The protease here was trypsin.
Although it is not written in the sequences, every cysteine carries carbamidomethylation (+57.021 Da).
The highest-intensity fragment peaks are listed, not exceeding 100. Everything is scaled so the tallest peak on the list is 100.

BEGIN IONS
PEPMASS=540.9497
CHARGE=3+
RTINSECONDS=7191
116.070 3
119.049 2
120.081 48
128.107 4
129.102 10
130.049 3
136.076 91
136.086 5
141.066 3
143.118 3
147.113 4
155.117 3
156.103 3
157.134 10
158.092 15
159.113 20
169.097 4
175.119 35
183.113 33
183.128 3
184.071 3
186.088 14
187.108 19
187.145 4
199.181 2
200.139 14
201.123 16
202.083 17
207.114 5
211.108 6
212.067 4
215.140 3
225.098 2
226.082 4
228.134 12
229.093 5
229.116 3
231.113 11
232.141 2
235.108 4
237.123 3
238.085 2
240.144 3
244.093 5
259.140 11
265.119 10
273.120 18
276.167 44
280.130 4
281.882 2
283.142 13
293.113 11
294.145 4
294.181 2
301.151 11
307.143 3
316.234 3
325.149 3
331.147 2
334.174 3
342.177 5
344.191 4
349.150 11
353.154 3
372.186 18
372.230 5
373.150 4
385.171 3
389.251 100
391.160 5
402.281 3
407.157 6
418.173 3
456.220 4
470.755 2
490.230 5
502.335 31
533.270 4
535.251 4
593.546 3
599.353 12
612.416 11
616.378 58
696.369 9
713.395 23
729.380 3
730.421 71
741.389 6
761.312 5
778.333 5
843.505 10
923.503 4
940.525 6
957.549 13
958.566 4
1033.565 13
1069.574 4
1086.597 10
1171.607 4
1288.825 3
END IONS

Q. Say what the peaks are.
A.
ion	m/z
y1+ +R	175.119
y2+ +T	276.167
y3+ +L	389.251
y4+ +L	502.335
y5+ +N	616.378
y6+ +N	730.421
y7+ +L	843.505
y8+ +N	957.549
y9+ +E	1086.597
b2+ +VS	187.108
b3+ +N	301.151
b4+ +A	372.186
b5+ +Y	535.251
b7+ +EN	778.333
y1-NH3+	158.092
y2-NH3+	259.140
y5-NH3+	599.353
y6-NH3+	713.395
y8-NH3+	940.525
y9-NH3+	1069.574
b2-H2O+	169.097
b3-H2O+	283.142
b7-NH3+	761.312
a2+	159.113
a4+	344.191
int SN-H2O	184.071
int NA	186.088
int LT-CO	187.145
int NL-CO	200.139
int SN	202.083
int AY-CO	207.114
int LT	215.140
int EN-H2O	226.082
int NL	228.134
int NN	229.093
int AY	235.108
int EN	244.093
int YE-CO	265.119
int SNA	273.120
int YE	293.113
int NLN	342.177
int NAY	349.150
int YEN	407.157
int NLNN	456.220
imm(Y)	136.076

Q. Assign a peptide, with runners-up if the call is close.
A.
1. VSNAYENLNNLLTR, 99%

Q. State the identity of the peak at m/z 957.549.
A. The signal at m/z 957.549 corresponds to y8+, namely the last 8 residues (NLNNLLTR), charge 1+.

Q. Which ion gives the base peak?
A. m/z 389.251 is assigned as y3+, that is, the last 3 residues (LTR), charge 1+.

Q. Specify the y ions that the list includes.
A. y1, y2, y3, y4, y5, y6, y7, y8 and y9.